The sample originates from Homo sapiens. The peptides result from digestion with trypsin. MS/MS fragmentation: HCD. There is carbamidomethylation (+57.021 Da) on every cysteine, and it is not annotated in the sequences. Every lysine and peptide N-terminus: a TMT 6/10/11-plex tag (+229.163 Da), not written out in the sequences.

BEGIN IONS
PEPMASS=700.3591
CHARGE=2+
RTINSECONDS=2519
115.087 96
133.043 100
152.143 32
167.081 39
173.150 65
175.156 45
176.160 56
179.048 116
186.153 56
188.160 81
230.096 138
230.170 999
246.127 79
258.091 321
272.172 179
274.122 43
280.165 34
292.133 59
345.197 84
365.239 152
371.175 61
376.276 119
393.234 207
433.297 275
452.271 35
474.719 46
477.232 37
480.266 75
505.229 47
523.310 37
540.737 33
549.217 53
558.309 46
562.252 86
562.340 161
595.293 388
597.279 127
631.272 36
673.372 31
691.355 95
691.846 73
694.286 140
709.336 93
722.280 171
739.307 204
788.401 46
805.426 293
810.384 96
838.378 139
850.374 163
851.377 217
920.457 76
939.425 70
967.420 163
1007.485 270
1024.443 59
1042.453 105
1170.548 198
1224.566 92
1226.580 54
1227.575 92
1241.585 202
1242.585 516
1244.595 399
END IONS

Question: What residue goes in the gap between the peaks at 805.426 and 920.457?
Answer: A gap of 115.031 fits aspartate (D), residue mass 115.027.

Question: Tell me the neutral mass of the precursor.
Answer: The neutral mass is 1398.704 Da, from (m/z − 1.00728) × 2.

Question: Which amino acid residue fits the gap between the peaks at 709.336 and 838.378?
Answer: The peaks are 129.042 apart, matching glutamate (E) with residue mass 129.043.

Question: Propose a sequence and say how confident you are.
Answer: YSDNEEGK (99%)

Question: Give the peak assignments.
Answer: 230.170 = whole tag | 365.239 = a1 | 376.276 = y1 | 393.234 = b1 | 433.297 = y2 | 452.271 = a2 | 480.266 = b2 | 562.340 = y3 | 595.293 = b3 | 673.372 = y4-H2O | 691.355 = parent-H2O++ | 691.846 = parent-NH3++ | 709.336 = b4 | 788.401 = y5-NH3 | 805.426 = y5 | 810.384 = a5 | 838.378 = b5 | 920.457 = y6 | 939.425 = a6 | 967.420 = b6 | 1007.485 = y7 | 1024.443 = b7

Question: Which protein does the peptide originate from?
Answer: Lamina-associated polypeptide 2, isoform alpha (TMPO, P42166), residues 183 to 190.

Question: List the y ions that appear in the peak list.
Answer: y1, y2, y3, y5, y6 and y7.

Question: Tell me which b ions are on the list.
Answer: b1, b2, b3, b4, b5, b6 and b7.